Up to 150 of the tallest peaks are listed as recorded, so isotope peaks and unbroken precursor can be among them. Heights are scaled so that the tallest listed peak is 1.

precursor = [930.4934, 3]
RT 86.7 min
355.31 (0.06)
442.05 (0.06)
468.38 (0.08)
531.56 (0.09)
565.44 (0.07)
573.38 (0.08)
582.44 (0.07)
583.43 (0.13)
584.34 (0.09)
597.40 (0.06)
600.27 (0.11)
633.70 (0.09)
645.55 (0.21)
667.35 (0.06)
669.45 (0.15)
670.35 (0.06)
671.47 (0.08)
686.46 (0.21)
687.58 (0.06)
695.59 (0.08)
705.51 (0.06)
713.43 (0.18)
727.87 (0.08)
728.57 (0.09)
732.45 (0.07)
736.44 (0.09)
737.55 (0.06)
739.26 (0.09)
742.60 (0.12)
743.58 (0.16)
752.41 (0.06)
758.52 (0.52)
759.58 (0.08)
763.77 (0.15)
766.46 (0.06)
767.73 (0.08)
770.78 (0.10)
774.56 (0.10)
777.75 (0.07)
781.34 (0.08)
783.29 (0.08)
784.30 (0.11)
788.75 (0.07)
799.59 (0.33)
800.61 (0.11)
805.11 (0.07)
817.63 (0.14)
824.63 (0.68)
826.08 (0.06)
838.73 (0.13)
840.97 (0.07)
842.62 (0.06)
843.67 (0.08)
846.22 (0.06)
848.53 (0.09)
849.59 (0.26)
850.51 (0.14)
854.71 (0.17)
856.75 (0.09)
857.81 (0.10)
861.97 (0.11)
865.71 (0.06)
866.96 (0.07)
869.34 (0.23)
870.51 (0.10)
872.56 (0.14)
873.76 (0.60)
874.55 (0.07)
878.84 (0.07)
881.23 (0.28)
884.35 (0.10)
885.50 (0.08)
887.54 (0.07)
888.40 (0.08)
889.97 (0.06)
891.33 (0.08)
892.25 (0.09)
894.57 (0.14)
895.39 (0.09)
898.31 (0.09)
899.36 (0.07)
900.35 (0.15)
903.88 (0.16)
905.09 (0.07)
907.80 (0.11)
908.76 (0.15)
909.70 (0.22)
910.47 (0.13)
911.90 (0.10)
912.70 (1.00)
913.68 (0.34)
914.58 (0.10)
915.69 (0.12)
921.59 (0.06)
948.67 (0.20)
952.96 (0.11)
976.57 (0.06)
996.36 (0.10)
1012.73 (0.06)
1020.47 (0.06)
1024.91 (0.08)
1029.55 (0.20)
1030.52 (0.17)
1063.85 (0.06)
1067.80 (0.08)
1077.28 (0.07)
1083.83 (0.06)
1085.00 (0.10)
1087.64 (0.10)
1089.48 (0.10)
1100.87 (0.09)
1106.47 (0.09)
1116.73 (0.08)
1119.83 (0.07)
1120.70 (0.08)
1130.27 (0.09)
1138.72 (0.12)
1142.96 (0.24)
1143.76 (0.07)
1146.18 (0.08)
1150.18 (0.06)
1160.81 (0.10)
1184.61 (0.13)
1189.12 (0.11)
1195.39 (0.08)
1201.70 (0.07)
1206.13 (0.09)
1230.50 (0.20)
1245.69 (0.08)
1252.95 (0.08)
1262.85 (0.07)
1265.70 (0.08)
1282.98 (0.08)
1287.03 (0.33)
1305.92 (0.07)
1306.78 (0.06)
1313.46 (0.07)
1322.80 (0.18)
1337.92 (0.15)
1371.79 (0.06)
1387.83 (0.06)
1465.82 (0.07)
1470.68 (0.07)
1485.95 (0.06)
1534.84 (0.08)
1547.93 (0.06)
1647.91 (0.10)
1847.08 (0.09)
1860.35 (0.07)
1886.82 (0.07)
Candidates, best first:
  ILSGELDALPEQAFYLVGDINEAIAK | 0.98
Theoretical neutral mass: 2788.4535 Da
Backbone bonds with an ion: 15 of 25
Neutral mass: 2788.458 Da
Order taken from the database: I1-L6, Q12-A13, V17-G18, E22-I24, A25-K26
Assignments: 912.70 b9; 824.63 b15^2; 873.76 y8; 758.52 y7; 913.68 b9 isotope; 799.59 b8; 1287.03 b24^2; 881.23 b16^2; 1142.96 y11; 645.55 y6; 1029.55 y10; 1337.92 b13; 669.45 b13^2; 894.57 b9-H2O; 1138.72 b11; 800.61 b8 isotope; 1647.91 b15; 996.36 y18^2; 1089.48 y20^2; 531.56 y5; 1130.27 b21^2; 895.39 b9-H2O isotope; 728.57 b7; 1120.70 b11-H2O; 759.58 y7 isotope; 891.33 y16^2; 1305.92 y12; 1306.78 y12 isotope; 1012.73 y10-NH3

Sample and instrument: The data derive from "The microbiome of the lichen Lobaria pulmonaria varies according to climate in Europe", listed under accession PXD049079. The study asks whether the bacterial microbiome of the lung lichen Lobaria pulmonaria varies with long-term climate, short-term weather, sampling season and fungal or algal genotype. Lichen thalli from sites in several climatic regions were analysed by gel-based metaproteomics, with a differential comparison between Sub-Atlantic Lowland and Alpine regions. Sample conditions: organism: Lobaria pulmonaria; material: lichen thallus; extract: SDS-PAGE gel band tryptic digest. Digestion enzyme: trypsin. Instrument = LTQ Orbitrap Elite; fragmentation = CID. Fragment masses are of low resolution, good to about 0.5 m/z.